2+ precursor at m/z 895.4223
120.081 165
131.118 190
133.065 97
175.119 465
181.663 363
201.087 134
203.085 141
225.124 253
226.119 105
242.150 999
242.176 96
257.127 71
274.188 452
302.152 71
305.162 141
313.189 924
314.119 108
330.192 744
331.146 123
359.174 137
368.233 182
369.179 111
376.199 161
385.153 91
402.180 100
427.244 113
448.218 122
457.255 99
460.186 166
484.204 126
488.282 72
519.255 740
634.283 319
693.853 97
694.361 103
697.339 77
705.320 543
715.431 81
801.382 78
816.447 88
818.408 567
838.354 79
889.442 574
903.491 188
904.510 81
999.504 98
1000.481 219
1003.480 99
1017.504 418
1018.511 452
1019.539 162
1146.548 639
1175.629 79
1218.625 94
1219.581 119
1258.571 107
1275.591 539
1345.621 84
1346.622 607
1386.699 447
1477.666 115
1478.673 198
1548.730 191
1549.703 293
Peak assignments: y1 175.12, int. AE 201.09, int. AM 203.09, b2-NH3 225.12, b2 242.15, b3 313.19, int. QAM 331.15, int. QAMA 402.18, y4 448.22, y5 519.26, y6 634.28, y7 705.32, y8-NH3 801.38, y8 818.41, y9 889.44, y10-NH3 1000.48, y10 1017.50, y10 iso1 1018.51, y11 1146.55, y12-NH3 1258.57, y12 1275.59, y13 1346.62, y14 1477.67, y14 iso1 1478.67
Candidate peptides:
  LQAMAEEQALADASADR [99%]
Precursor error: -0.7 ppm | Bond coverage: 13 of 16 | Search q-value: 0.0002 | Taxon: Mycobacterium tuberculosis | Precursor neutral mass: 1788.830 Da | Residues whose order the peaks leave open: L1-Q2, S14-D16

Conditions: The analysed material came from Mycobacterium tuberculosis H37Rv. Protease: trypsin. The mass spectrometer was Orbitrap Eclipse.